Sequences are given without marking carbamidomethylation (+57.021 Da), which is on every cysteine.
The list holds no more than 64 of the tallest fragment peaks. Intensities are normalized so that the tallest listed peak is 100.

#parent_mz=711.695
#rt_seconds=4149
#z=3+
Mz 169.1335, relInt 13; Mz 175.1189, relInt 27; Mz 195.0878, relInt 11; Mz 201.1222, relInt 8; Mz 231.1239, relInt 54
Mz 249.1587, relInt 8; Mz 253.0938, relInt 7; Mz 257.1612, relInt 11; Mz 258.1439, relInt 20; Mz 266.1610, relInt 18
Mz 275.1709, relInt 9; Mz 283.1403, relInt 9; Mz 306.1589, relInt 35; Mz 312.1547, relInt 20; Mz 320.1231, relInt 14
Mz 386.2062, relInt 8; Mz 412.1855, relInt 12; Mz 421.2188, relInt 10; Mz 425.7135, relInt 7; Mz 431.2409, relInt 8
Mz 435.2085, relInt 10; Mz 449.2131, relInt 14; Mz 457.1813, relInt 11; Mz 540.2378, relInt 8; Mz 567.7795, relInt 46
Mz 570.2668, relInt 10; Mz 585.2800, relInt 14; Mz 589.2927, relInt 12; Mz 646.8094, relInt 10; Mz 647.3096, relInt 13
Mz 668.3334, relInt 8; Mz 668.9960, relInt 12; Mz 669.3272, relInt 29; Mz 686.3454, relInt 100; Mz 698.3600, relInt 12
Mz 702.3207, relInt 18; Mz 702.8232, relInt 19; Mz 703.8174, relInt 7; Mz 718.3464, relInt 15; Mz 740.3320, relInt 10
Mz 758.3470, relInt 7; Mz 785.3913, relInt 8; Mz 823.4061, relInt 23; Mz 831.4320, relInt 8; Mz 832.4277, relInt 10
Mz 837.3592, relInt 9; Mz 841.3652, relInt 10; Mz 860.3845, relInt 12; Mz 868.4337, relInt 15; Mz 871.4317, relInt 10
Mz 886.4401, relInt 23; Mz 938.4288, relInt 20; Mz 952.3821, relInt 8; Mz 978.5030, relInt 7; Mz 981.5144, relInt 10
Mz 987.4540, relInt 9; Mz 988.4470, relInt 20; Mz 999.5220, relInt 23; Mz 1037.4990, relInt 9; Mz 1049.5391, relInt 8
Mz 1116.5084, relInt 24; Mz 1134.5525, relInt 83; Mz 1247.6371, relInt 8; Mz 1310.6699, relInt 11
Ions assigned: 195.0878 -> internal-HG | 201.1222 -> internal-LS | 253.0938 -> internal-DH | 257.1612 -> y2-18 | 258.1439 -> y2-17 | 266.1610 -> b2 | 275.1709 -> y2 | 283.1403 -> internal-PGQ | 306.1589 -> b3-17 | 312.1547 -> internal-PVD | 320.1231 -> internal-GFD | 386.2062 -> y3-18 | 435.2085 -> b8-17^2 | 449.2131 -> internal-PVDH | 457.1813 -> internal-HGFD | 540.2378 -> internal-PGQEQ | 567.7795 -> y10^2 | 585.2800 -> b5 | 589.2927 -> y5 | 668.3334 -> y6-18 | 668.9960 -> y18^3 | 686.3454 -> y6 | 698.3600 -> b6 | 785.3913 -> b7 | 823.4061 -> y7 | 868.4337 -> b8-18 | 886.4401 -> b8 | 938.4288 -> y8 | 981.5144 -> b9-18 | 999.5220 -> b9 | 1037.4990 -> y9 | 1134.5525 -> y10 | 1247.6371 -> y11 | 1310.6699 -> b12
What it could be: {"KHGFDLSTLPVDHPGQEQK": "very high"}
PTMs: none
Elemental formula: C94H145N27O30
Calculated monoisotopic mass: 2132.0651 Da
Matched intensity: 61%
Cleavages seen: 13 of 18
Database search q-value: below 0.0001
Protein: Branched-chain amino acid ABC transporter, periplasmic branched-chain amino acid binding protein, putative (SPO3291, Q5LNC1)
Location: 189-207
Taxon: Ruegeria pomeroyi
Residues whose order the peaks leave open: G3-D5, G15-E17, Q18-K19

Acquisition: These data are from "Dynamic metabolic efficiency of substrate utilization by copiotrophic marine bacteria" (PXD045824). Species in the dataset: Alteromonas macleodii and Ruegeria pomeroyi DSS-3. Sample conditions: strain: DSS-3; material: cells; medium: glucose + acetate. Proteins were digested with trypsin. Instrument: Orbitrap Fusion.